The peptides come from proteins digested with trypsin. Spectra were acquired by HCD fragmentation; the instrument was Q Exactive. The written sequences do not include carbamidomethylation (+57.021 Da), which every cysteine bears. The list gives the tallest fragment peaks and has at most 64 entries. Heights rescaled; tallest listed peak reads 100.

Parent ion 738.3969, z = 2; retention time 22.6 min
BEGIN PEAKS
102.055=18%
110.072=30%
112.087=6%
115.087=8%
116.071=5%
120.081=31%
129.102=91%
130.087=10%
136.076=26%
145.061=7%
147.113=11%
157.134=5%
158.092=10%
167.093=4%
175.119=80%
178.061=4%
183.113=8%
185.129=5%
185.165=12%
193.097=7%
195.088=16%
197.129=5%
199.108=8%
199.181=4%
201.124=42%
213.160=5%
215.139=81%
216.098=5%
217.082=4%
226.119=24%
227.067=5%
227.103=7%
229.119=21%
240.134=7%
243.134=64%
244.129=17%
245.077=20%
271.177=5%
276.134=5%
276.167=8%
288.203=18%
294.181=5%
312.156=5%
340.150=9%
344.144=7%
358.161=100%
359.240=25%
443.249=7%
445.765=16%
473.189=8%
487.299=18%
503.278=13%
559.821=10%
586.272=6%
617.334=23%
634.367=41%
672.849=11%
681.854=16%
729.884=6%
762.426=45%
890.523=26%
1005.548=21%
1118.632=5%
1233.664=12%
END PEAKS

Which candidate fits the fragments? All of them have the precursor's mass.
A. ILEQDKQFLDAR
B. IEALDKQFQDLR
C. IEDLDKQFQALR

C
Matches among the b and y ions: 2 for A, 6 for B and 18 for C.

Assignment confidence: 99%
Annotated peaks: 175.119 [y1 +R], 288.203 [y2 +L], 359.240 [y3 +A], 487.299 [y4 +Q], 634.367 [y5 +F], 762.426 [y6 +Q], 890.523 [y7 +K], 445.765 [y7(2+)], 1005.548 [y8 +D], 503.278 [y8(2+)], 1118.632 [y9 +L], 559.821 [y9(2+)], 1233.664 [y10 +D], 617.334 [y10(2+)], 681.854 [y11(2+) +E], 243.134 [b2 +IE], 358.161 [b3 +D], 586.272 [b5 +LD], 158.092 [y1-NH3], 271.177 [y2-NH3], 672.849 [y11-H2O(2+)], 340.150 [b3-H2O], 215.139 [a2], 729.884 [prec-NH3(2+)], 157.134 [internal AL-CO], 185.129 [internal AL], 201.124 [internal DL-CO], 217.082 [internal ED-CO], 227.067 [internal ED-H2O], 229.119 [internal DL], 244.129 [internal DK], 245.077 [internal ED], 276.134 [internal QF], 344.144 [internal DLD], 473.189 [internal EDLD], 102.055 [imm(E)], 112.087 [imm(R-NH3)], 120.081 [imm(F)]